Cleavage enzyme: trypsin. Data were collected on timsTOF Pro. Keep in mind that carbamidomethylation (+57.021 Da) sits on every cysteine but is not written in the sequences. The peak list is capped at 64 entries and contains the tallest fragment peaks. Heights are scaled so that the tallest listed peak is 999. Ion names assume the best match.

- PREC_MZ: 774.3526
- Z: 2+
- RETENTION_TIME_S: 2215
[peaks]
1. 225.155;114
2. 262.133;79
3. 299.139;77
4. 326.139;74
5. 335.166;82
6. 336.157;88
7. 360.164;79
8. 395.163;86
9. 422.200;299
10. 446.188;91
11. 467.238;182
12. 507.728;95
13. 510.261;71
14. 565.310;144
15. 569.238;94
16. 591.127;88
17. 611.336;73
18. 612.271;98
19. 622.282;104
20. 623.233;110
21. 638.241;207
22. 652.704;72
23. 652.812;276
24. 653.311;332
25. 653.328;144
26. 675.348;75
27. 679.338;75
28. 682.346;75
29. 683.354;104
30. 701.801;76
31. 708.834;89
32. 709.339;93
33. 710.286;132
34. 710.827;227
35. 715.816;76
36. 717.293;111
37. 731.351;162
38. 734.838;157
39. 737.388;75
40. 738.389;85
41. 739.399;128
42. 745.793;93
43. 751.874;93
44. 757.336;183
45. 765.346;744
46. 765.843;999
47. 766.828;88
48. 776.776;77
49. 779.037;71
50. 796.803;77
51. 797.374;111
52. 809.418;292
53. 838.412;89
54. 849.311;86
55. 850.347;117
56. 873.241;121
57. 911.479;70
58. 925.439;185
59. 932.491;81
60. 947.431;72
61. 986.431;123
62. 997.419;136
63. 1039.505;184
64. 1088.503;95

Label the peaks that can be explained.
335.166 is y3; 395.163 is internal HQE; 422.200 is y4; 638.241 is b5; 652.812 is y11 2+; 653.311 is y11 2+ 13C; 682.346 is y6; 701.801 is y12-NH3 2+; 765.346 is precursor-H2O 2+; 765.843 is precursor-NH3 2+; 797.374 is y7; 849.311 is b7-NH3; 1039.505 is y9

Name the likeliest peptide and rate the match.
QDHQELDFISGMK
Certainty: 0.99